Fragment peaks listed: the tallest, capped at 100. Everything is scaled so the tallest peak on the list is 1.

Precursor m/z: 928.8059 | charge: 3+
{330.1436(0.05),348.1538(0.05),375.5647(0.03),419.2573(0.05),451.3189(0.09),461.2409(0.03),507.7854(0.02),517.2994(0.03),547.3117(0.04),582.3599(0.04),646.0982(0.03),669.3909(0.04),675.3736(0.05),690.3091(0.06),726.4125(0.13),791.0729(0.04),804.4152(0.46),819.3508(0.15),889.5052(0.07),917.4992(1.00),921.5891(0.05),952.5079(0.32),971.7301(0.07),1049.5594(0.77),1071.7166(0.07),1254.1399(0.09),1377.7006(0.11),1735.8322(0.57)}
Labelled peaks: 451.3189 -> y1+ +K[TMTpro], 582.3599 -> y2+ +M, 669.3909 -> y3+ +S, 726.4125 -> y4+ +G, 952.5079 -> y6+ +PE, 1049.5594 -> y7+ +P, 419.2573 -> b1+ +[TMTpro]-N, 547.3117 -> b2+ +Q, 675.3736 -> b3+ +Q, 804.4152 -> b4+ +E, 917.4992 -> b5+ +I, 1735.8322 -> b12+, 889.5052 -> a5+, 330.1436 -> int(PSY-H2O), 348.1538 -> int(PSY), 461.2409 -> int(IPSY), 690.3091 -> int(PSYLND)
Call: [TMTpro]-NQQEIPSYLNDEPPEGSMK[TMTpro]
Confidence: very high, 99%
Chemical formula: C108[13C]14H192N26[15N]4O41S
Calculated monoisotopic mass: 2783.3933 Da
Precursor error: +0.9 ppm
Bond coverage: 11 of 18
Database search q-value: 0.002
Precursor neutral mass: 2783.396 Da
Order not shown by the fragments: P6-E12, P14-E15

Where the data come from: The analysed material came from Homo sapiens. Protease: trypsin. Run on Q Exactive.